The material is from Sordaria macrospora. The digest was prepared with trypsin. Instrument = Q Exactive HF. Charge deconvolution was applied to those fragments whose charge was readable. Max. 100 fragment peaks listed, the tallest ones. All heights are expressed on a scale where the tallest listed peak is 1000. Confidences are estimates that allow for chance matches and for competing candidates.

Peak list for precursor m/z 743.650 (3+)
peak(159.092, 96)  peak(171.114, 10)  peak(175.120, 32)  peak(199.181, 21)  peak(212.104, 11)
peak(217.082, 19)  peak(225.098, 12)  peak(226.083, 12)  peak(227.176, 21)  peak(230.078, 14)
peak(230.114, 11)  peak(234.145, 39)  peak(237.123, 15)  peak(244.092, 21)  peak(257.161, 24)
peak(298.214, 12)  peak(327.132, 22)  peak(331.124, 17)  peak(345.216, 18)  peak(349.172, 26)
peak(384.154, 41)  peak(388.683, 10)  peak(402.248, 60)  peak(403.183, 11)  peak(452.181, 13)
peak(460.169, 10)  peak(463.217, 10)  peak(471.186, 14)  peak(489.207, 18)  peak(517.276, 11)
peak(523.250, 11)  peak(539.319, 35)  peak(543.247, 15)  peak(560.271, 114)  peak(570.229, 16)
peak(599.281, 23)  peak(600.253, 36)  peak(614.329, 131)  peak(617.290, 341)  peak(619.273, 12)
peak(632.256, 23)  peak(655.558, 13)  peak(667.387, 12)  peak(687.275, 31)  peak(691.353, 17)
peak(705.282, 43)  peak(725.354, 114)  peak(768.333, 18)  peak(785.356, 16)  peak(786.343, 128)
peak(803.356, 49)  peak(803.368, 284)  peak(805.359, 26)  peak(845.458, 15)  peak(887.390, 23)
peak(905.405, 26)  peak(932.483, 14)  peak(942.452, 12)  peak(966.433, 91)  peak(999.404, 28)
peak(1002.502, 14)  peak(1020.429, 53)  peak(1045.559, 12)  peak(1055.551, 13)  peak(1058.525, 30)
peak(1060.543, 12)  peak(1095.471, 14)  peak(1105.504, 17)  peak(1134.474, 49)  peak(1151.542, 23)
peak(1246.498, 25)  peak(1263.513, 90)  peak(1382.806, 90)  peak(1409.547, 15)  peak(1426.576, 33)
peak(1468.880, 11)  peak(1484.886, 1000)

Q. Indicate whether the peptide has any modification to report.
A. No.

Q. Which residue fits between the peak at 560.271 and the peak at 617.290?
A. The observed gap, 57.019, agrees with the residue mass of glycine (G), 57.021.

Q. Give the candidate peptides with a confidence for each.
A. TYHSESVTDNEYWGPNDSK (almost certain)

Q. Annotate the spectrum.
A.
159.092 imm W
212.104 PN internal
217.082 SE internal
225.098 HS internal
226.083 NE-18 internal
230.078 DN internal
234.145 y2
237.123 a2
244.092 NE internal
327.132 PND internal
331.124 TDN internal
349.172 y3
384.154 GPND internal
403.183 SESV internal
460.169 TDNE internal
463.217 y4
489.207 b4
543.247 y5-17
560.271 y5
599.281 y6-18
617.290 y6
632.256 b11(2+)
687.275 b6-18
705.282 b6
785.356 y7-18
786.343 b7-18
803.368 y7
887.390 b8-18
905.405 b8
966.433 y8
1020.429 b9
1095.471 y9
1134.474 b10
1246.498 b11-17
1263.513 b11
1409.547 b12-17
1426.576 b12

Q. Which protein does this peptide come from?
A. Methyltransferase (SMACR_01942, A0A8S8ZGM6), residues 115 to 133.

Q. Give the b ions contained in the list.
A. b4, b6, b8, b9, b10, b11 and b12.